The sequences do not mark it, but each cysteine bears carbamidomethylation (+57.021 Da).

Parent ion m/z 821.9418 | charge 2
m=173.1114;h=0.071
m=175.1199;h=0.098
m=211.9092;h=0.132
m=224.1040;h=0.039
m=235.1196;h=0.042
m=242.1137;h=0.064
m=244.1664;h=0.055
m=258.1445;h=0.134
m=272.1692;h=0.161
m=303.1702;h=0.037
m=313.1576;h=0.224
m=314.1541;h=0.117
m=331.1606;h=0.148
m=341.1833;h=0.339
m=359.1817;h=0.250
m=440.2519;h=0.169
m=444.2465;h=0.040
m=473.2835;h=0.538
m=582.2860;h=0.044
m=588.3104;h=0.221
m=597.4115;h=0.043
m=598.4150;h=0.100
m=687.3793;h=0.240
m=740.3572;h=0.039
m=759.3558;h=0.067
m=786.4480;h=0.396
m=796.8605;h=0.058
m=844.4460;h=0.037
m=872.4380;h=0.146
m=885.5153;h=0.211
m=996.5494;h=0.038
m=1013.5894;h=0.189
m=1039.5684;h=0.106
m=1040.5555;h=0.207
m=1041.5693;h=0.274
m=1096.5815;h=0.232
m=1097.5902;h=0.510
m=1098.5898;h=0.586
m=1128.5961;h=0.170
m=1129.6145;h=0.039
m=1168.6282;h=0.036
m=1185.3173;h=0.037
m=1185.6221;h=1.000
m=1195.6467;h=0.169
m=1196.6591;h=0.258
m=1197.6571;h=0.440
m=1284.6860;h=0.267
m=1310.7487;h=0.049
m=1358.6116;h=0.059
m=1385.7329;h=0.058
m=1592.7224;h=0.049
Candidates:
1) SGLTVGDQVVVDGLQR (near certain)
PTMs: none
Chemical formula: C69H119N21O25
Theoretical neutral mass: 1641.8686 Da
Explained intensity: 43%
Measured neutral mass: 1641.869 Da
Residues the ladder does not order: S1-L3, D7-Q8, G13-Q15
Annotated peaks:
m=173.1114;h=0.071 none
m=175.1199;h=0.098 y1
m=211.9092;h=0.132 none
m=224.1040;h=0.039 none
m=235.1196;h=0.042 none
m=242.1137;h=0.064 none
m=244.1664;h=0.055 none
m=258.1445;h=0.134 b3
m=272.1692;h=0.161 none
m=303.1702;h=0.037 none
m=313.1576;h=0.224 none
m=314.1541;h=0.117 none
m=331.1606;h=0.148 none
m=341.1833;h=0.339 b4-H2O
m=359.1817;h=0.250 none
m=440.2519;h=0.169 b5-H2O
m=444.2465;h=0.040 none
m=473.2835;h=0.538 y4
m=582.2860;h=0.044 none
m=588.3104;h=0.221 y5
m=597.4115;h=0.043 none
m=598.4150;h=0.100 none
m=687.3793;h=0.240 y6
m=740.3572;h=0.039 b8-H2O
m=759.3558;h=0.067 none
m=786.4480;h=0.396 y7
m=796.8605;h=0.058 none
m=844.4460;h=0.037 none
m=872.4380;h=0.146 none
m=885.5153;h=0.211 y8
m=996.5494;h=0.038 y9-NH3
m=1013.5894;h=0.189 none
m=1039.5684;h=0.106 none
m=1040.5555;h=0.207 none
m=1041.5693;h=0.274 none
m=1096.5815;h=0.232 none
m=1097.5902;h=0.510 none
m=1098.5898;h=0.586 none
m=1128.5961;h=0.170 y10
m=1129.6145;h=0.039 none
m=1168.6282;h=0.036 none
m=1185.3173;h=0.037 none
m=1185.6221;h=1.000 y11
m=1195.6467;h=0.169 none
m=1196.6591;h=0.258 none
m=1197.6571;h=0.440 none
m=1284.6860;h=0.267 y12
m=1310.7487;h=0.049 none
m=1358.6116;h=0.059 none
m=1385.7329;h=0.058 y13
m=1592.7224;h=0.049 none

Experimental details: Species: Brucella abortus. Sample conditions: strain: 104-M; material: cells. Proteins were proteolysed with trypsin. Spectrometer: Q Exactive.